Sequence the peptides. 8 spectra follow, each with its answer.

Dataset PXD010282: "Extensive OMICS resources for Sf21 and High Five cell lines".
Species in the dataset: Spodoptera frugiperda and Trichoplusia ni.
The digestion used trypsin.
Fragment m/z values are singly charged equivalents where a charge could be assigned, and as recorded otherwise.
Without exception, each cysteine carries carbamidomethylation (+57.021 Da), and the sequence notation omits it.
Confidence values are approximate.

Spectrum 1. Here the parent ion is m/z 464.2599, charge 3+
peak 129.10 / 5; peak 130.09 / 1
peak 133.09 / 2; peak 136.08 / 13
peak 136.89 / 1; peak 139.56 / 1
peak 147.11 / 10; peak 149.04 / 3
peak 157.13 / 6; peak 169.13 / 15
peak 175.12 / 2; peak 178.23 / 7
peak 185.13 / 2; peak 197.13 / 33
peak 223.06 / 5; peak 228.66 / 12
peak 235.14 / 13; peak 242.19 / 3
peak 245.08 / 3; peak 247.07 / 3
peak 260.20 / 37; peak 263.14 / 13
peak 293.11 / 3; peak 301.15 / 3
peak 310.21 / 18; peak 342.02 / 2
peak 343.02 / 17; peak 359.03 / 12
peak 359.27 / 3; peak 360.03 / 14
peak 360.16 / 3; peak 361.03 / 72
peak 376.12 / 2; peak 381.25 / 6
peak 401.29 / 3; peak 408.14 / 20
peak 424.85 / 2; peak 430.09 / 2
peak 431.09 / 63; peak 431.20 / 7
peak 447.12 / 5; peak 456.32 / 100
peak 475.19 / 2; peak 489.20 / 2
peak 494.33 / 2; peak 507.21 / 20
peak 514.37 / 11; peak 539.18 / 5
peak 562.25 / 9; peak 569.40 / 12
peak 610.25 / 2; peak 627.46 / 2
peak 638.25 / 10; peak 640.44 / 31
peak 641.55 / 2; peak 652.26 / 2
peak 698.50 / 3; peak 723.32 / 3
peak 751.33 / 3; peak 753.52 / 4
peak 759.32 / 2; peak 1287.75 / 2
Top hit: VYEDMLAIPVIK
Confidence: very strong, 99%
Fragment assignments: y1-H2O+ (129.10), y1-NH3+ (130.09), immonium Y (136.08), y1+ (147.11), int LA-CO (157.13), int PV-CO (169.13), int LA (185.13), int PV (197.13), y4++ (228.66), a2+ (235.14), y2-H2O+ (242.19), int ED (245.08), int DM (247.07), y2+ (260.20), b2+ (263.14), int YE (293.11), int IPV (310.21), y3+ (359.27), int DML (360.16), int EDM (376.12), int AIPV (381.25), int YED (408.14), int DMLA (431.20), y4+ (456.32), b4-H2O+ (489.20), b4+ (507.21), int YEDM (539.18), y5+ (569.40), a5+ (610.25), b5+ (638.25), y6+ (640.44), b6+ (751.33), y7+ (753.52)

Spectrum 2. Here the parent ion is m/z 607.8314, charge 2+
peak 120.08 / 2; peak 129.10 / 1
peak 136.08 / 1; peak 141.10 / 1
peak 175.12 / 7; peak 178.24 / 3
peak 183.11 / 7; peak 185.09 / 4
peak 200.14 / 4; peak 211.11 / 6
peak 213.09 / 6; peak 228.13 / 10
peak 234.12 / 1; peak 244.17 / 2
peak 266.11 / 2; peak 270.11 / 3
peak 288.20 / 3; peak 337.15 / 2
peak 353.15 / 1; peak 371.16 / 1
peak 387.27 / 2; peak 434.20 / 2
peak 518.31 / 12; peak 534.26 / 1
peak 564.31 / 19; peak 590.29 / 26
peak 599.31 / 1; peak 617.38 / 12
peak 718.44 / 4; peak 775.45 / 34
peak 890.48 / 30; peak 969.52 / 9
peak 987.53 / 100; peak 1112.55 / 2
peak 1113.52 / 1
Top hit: LNPDGTVMVIR
Confidence: very strong, 99%
Fragment assignments: y1+ (175.12), int PD-CO (185.09), a2+ (200.14), b2-NH3+ (211.11), int PD (213.09), b2+ (228.13), int PDG (270.11), y2+ (288.20), int PDGT (371.16), y3+ (387.27), y4+ (518.31), p-NH3++ (599.31), y5+ (617.38), y7+ (775.45), y8+ (890.48), y9-H2O+ (969.52), y9+ (987.53)

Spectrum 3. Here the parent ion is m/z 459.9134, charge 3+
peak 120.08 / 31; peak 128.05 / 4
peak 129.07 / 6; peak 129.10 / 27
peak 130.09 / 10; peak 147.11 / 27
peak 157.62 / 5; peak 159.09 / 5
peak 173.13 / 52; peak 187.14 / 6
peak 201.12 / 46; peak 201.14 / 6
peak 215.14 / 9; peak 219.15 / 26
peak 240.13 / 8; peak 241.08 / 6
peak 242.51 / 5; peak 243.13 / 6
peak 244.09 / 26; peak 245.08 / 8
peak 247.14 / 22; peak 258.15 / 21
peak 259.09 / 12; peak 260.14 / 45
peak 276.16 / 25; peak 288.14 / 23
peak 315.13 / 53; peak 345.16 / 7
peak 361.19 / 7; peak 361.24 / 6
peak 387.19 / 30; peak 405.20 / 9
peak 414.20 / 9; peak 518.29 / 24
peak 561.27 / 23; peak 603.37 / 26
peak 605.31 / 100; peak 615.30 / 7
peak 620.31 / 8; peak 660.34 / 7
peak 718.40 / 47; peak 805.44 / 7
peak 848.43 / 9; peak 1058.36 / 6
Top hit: FVNEAVLSLEEK
Confidence: very strong, 99%
Fragment assignments: immonium F (120.08), y1-H2O+ (129.10), y1-NH3+ (130.09), y1+ (147.11), int LS-CO (173.13), int LS (201.12), int LE-CO (215.14), a2+ (219.15), int EE-H2O (241.08), int LE (243.13), int NE (244.09), b2+ (247.14), y2-H2O+ (258.15), int EE (259.09), y2+ (276.16), int NEA (315.13), b3+ (361.19), y3-H2O+ (387.19), y3+ (405.20), int VNEA (414.20), y4+ (518.29), b5+ (561.27), y5+ (605.31), b6+ (660.34), y6+ (718.40)

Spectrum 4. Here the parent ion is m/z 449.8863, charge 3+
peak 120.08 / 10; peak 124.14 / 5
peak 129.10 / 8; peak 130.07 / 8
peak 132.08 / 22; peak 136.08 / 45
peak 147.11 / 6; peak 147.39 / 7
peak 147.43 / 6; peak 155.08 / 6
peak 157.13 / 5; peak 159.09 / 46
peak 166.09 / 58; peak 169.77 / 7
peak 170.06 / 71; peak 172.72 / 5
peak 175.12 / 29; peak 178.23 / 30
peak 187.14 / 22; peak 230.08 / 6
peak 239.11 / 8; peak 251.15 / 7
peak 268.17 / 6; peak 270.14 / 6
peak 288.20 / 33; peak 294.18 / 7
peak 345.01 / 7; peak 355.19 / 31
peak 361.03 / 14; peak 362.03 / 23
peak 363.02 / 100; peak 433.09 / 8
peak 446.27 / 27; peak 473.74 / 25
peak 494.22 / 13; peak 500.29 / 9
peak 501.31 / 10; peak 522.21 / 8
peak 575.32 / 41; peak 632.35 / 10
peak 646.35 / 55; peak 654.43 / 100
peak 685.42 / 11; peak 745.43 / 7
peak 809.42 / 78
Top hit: WNTHYAEGTLR
Confidence: very strong, 99%
Fragment assignments: immonium Y (136.08), immonium W (159.09), y1+ (175.12), y2+ (288.20), y4+ (446.27), y8++ (473.74), b4-NH3+ (522.21), y5+ (575.32), y6+ (646.35), y7+ (809.42)

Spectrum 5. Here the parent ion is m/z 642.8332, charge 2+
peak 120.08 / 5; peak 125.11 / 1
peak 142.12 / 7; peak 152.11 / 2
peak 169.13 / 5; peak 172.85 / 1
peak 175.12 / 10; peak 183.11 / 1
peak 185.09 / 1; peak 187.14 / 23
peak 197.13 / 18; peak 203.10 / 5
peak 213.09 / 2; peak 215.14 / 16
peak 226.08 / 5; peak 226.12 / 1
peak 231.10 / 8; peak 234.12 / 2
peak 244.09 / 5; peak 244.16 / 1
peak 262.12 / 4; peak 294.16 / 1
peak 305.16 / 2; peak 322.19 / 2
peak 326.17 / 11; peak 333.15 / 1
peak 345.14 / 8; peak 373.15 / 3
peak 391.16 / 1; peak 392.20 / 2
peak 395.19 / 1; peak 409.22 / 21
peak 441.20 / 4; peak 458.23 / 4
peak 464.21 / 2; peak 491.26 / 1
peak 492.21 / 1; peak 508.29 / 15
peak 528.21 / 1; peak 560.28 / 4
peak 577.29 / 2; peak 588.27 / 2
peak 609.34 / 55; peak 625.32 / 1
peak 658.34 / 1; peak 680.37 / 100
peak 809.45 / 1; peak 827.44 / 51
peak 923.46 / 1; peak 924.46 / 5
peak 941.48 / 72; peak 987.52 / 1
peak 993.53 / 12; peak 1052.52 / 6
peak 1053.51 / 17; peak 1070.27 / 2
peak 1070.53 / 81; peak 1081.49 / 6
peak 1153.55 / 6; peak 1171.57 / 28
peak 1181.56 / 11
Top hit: LTENFATVSFR
Confidence: very strong, 99%
Fragment assignments: immonium F (120.08), y1+ (175.12), a2+ (187.14), b2-H2O+ (197.13), int TE-CO (203.10), int TE-H2O (213.09), b2+ (215.14), int EN-H2O (226.08), int TE (231.10), int NF-CO (234.12), int EN (244.09), int NF (262.12), y2-NH3+ (305.16), y2+ (322.19), b3-H2O+ (326.17), int NFA (333.15), int TEN (345.14), int ENF-H2O (373.15), int ENF (391.16), y3-NH3+ (392.20), y3+ (409.22), b4-NH3+ (441.20), b4+ (458.23), y4-NH3+ (491.26), int TENF (492.21), y4+ (508.29), y10-H2O++ (577.29), b5-NH3+ (588.27), y5+ (609.34), y6+ (680.37), y7+ (827.44), y8-NH3+ (924.46), y8+ (941.48), y9-H2O+ (1052.52), y9-NH3+ (1053.51), y9+ (1070.53), y10+ (1171.57)

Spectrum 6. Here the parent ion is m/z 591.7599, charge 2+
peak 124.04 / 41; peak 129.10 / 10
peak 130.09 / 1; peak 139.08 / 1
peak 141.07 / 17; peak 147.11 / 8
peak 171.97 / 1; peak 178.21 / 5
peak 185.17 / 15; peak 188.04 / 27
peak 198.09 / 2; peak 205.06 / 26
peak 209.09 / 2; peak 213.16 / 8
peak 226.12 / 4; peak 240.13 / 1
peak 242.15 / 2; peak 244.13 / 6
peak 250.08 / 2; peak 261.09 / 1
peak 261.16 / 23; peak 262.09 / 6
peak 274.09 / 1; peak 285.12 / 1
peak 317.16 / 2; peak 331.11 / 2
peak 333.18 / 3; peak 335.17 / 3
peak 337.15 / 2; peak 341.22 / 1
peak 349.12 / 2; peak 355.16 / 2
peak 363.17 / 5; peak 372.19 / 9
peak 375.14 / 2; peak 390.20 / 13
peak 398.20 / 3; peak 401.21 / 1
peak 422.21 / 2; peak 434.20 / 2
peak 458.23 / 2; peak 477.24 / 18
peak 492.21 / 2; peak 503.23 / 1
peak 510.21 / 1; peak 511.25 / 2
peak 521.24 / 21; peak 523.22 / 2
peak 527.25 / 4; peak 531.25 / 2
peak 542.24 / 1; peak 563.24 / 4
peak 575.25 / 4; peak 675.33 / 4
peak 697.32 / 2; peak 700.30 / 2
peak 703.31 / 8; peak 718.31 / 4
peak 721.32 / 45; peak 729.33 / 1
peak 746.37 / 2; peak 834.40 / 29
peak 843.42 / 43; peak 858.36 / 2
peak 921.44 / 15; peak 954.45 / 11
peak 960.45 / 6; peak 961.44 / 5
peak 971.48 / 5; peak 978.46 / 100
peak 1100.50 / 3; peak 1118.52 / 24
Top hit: GM[Oxidation]GSLEAMENK
Confidence: very strong, 99%
Fragment assignments: y1-H2O+ (129.10), y1-NH3+ (130.09), b2-CH4SO+ (141.07), y1+ (147.11), b3-CH4SO+ (198.09), b2+ (205.06), y2-NH3+ (244.13), int ME (261.09), y2+ (261.16), b3+ (262.09), b4-CH4SO+ (285.12), b4-H2O+ (331.11), b4+ (349.12), y3-H2O+ (372.19), int MEN (375.14), y3+ (390.20), b5-CH4SO+ (398.20), y4-H2O+ (503.23), y4+ (521.24), b6-CH4SO+ (527.25), y10-CH4SO++ (531.25), y10++ (563.24), y5-NH3+ (575.25), y6-H2O+ (703.31), y6+ (721.32), y7+ (834.40), y8+ (921.44), y9-H2O+ (960.45), y9-NH3+ (961.44), y9+ (978.46)

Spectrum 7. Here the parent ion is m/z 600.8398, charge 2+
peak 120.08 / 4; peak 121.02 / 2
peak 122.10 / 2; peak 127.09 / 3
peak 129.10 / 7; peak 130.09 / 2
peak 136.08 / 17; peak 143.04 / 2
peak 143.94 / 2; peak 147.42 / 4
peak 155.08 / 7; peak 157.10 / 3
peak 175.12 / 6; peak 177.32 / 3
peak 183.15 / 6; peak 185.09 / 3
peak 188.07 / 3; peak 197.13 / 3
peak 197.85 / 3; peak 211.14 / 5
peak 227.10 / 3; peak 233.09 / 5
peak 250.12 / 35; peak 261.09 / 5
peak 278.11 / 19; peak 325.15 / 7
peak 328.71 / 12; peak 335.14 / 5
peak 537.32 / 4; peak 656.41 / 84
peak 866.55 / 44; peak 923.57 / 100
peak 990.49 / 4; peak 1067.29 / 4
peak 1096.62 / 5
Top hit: NYGPIPVALTR
Confidence: strong, 90%
Fragment assignments: int GP-CO (127.09), immonium Y (136.08), int GP (155.08), y1+ (175.12), int PI-CO (183.15), int PV (197.13), int PI (211.14), a2+ (250.12), b2-NH3+ (261.09), b2+ (278.11), y6++ (328.71), b3+ (335.14), y6+ (656.41), y8+ (866.55), y9+ (923.57)

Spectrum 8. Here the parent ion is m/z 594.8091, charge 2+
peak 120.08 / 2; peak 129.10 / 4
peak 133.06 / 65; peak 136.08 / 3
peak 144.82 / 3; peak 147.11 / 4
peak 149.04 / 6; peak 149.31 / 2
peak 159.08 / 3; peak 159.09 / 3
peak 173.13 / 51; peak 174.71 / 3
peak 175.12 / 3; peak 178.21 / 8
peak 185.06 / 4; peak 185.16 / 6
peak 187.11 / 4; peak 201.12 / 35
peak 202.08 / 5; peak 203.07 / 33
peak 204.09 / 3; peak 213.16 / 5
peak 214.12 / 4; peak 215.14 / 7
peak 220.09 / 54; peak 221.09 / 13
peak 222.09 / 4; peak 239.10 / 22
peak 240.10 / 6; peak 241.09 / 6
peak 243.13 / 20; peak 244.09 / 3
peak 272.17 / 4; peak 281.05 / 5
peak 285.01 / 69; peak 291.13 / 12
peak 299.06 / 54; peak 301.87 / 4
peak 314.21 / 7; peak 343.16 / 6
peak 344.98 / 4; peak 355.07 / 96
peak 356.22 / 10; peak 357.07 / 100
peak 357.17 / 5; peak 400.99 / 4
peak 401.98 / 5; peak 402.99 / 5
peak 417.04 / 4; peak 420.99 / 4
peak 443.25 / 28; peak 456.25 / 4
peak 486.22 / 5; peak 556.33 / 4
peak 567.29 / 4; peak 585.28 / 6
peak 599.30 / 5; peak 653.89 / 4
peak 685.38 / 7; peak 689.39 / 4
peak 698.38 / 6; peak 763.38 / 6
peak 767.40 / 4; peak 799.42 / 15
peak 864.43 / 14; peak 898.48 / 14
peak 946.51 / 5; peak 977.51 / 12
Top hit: TVLEIENVASN
Confidence: very strong, 99%
Fragment assignments: y1+ (133.06), a2+ (173.13), b2+ (201.12), y2-H2O+ (202.08), y2-NH3+ (203.07), y2+ (220.09), y3+ (291.13), b3+ (314.21), int ENV (343.16), int LEI (356.22), b4+ (443.25), int IENV (456.25), int EIEN (486.22), b5+ (556.33), b6+ (685.38), b7+ (799.42), b8+ (898.48)